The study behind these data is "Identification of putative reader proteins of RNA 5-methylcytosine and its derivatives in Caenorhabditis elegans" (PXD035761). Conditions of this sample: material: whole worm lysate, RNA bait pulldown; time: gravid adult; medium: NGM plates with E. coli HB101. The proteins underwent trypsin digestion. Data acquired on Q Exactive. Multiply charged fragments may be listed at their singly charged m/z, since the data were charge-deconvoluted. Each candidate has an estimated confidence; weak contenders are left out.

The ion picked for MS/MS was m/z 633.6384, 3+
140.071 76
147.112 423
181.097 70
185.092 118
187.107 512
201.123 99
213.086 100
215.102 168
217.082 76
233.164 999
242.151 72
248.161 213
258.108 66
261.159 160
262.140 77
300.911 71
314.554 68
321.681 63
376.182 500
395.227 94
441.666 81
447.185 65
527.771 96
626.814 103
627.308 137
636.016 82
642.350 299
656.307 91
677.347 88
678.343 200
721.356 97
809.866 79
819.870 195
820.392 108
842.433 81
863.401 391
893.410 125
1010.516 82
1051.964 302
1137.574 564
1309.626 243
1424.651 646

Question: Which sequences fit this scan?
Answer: IFDVDGN(deam)GALDKEEFTK
Confidence: 0.95
Next best: none found

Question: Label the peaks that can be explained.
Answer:
147.112 y1
187.107 DV-CO internal
215.102 DV internal
233.164 a2
242.151 GAL internal
248.161 y2
261.159 b2
376.182 b3
395.227 y3
819.870 y15++
893.410 y16++
1137.574 y10
1309.626 y12
1424.651 y13

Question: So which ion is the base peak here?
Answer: m/z 233.164 is identified as a2, representing the first 2 residues (IF), charge 1+, minus CO.